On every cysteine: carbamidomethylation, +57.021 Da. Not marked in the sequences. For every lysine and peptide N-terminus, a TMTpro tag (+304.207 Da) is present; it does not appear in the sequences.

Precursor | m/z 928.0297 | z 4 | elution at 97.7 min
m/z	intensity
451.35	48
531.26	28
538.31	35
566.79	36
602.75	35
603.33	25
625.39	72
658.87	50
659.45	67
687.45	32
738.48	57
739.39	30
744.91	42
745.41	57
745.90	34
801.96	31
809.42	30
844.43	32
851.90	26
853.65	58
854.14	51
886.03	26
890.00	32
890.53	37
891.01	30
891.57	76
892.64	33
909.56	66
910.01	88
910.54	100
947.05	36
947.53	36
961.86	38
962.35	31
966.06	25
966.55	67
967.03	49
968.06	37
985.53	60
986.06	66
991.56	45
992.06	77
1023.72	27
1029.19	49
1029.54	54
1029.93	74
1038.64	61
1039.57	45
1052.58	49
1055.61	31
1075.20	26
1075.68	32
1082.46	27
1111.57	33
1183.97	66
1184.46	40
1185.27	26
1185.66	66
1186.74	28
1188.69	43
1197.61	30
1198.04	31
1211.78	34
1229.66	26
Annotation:
y1 451.35
y2 538.31
y3 625.39
y4 738.48
y5 809.42
y6 910.54
y7 1038.64
y13²⁺ 890.00
y17²⁺ 1111.57
y19²⁺ 1197.61
b3 891.57
b5²⁺ 531.26
b9²⁺ 687.45
b10²⁺ 744.91
b12²⁺ 851.90
b13²⁺ 910.01
b14²⁺ 966.06
y4 M+1 739.39
b3 M+1 892.64
y7 M+1 1039.57
Possible peptides:
1. GKPAVAALGDLTDLPTYEHIQTALSSK (confident)
Backbone bonds with an ion: 15 of 26
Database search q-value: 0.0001
Taxon: Homo sapiens
Observed mass: 3708.090 Da
Order taken from the database: G1-P3, A4-V5, A6-L8, L11-T12, P15-I20

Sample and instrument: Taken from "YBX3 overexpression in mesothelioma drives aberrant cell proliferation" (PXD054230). Biological source: Homo sapiens. Digest: trypsin. For these measurements the instrument was Orbitrap Fusion Lumos and fragmentation was done by CID. Fragment masses are of low resolution, good to about 0.5 m/z.